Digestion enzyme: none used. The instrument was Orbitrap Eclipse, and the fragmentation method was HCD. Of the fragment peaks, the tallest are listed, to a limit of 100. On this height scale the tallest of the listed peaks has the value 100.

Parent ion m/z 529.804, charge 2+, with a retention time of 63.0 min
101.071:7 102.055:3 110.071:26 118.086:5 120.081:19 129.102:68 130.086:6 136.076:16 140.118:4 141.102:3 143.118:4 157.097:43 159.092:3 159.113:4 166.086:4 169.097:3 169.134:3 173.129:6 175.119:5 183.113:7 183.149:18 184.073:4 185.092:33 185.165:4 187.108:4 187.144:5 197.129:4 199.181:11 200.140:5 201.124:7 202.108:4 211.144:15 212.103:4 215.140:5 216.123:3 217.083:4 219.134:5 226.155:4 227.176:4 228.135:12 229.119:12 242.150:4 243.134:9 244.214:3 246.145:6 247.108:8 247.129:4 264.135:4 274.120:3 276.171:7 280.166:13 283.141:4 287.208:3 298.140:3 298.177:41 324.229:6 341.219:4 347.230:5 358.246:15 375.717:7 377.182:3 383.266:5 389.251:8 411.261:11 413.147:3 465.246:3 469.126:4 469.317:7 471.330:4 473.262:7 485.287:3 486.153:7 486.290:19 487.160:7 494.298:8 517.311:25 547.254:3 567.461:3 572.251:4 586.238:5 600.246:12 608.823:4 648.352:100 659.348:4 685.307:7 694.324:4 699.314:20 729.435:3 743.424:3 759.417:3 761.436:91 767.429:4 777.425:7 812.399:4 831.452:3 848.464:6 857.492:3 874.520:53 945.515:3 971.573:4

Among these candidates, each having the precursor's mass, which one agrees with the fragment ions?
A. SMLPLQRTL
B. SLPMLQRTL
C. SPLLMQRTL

Result: C, SPLLMQRTL. Ion matches (b and y): 4 for A, 7 for B and 10 for C.

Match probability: 0.99
What each peak is:
101.071: immonium Q
157.097: a2
183.149: internal PL-CO
185.092: b2
199.181: internal LL-CO
211.144: internal PL
215.140: y2-H2O
227.176: internal LL
280.166: b3-H2O
298.177: b3
324.229: internal PLL
383.266: a4
389.251: y3
411.261: b4
486.290: y8^2+
517.311: y4
648.352: y5
743.424: y6-H2O
761.436: y6
857.492: y7-NH3
874.520: y7
971.573: y8